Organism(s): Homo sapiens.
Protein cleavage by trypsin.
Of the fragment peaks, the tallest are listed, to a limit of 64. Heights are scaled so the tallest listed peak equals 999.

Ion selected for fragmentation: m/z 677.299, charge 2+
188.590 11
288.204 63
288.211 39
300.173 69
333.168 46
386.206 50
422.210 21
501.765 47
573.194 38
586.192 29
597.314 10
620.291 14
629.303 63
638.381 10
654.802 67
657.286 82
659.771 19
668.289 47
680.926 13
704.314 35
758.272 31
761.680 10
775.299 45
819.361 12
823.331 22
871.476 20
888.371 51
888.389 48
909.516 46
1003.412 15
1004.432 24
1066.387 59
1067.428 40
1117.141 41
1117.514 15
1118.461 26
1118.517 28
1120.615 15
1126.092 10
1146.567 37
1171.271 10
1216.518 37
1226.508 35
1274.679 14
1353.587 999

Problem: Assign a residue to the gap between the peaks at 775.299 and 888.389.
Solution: The residue mass of leucine or isoleucine (L/I) is 113.084, which matches the gap of 113.090.

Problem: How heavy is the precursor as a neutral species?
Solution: Computed: 1352.583 Da. Method: (m/z − 1.00728) × 2.

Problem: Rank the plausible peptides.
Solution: HVNDLY[Phospho]EDLR
Estimated confidence: 0.99
Alternative assignments: n/a

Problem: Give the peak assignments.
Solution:
- y2, 288.204
- b3-18, 333.168
- y3-17, 386.206
- prec-18^2+, 668.289
- y5-17, 758.272
- y5, 775.299
- y6, 888.389
- y7, 1003.412
- b8, 1066.387
- y9, 1216.518
- prec, 1353.587

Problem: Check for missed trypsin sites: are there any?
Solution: No, none.

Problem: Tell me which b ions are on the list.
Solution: b8.

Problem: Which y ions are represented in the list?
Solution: y2, y5, y6, y7 and y9.

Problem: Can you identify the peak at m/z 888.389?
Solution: m/z 888.389 = y6; the last 6 residues (LYEDLR), charge 1+.